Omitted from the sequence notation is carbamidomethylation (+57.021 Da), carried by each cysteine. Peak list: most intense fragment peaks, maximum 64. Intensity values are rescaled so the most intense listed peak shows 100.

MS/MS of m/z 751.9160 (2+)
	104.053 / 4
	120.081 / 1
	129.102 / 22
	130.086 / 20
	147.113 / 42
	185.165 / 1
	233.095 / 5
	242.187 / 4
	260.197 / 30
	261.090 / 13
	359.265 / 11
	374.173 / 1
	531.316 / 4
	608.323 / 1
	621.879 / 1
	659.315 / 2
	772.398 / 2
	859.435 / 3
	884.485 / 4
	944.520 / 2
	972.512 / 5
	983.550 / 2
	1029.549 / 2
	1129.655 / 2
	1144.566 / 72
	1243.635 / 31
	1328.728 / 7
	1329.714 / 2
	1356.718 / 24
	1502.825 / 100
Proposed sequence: MEIERLSIGDVLK
Match confidence: 0.99
Also possible: none in contention
Mods: none
Elemental formula: C65H115N17O21S
Mass error: +0.0 ppm
Cleavages seen: 10 of 12
Protein match: Putative SirA family protein (NVIE_008180, A0A060HIA9)
Peak annotations:
- 1502.825: parent
- 1144.566: b10
- 147.113: y1
- 1243.635: b11
- 260.197: y2
- 1356.718: b12
- 129.102: y1-H2O
- 130.086: y1-NH3
- 261.090: b2
- 359.265: y3
- 1328.728: a12
- 233.095: a2
- 972.512: b8
- 531.316: y5
- 242.187: y2-H2O
- 104.053: immonium M
- 859.435: b7
- 772.398: b6
- 1029.549: b9
- 1129.655: y10
- 659.315: b5
- 944.520: a8
- 374.173: b3
- 621.879: y11++

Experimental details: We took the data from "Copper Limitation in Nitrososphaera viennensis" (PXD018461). Origin (species): Nitrososphaera viennensis EN76. Sample conditions: strain: EN76; material: cells; treatment: copper limitation (TETA chelator); time: 13 days; extract: TRIzol protein extract. Protein digestion was performed with trypsin. Note that the instrument was Q Exactive Plus. The peak lists were processed by MaxQuant, which moves fragments of known charge to their 1+ m/z.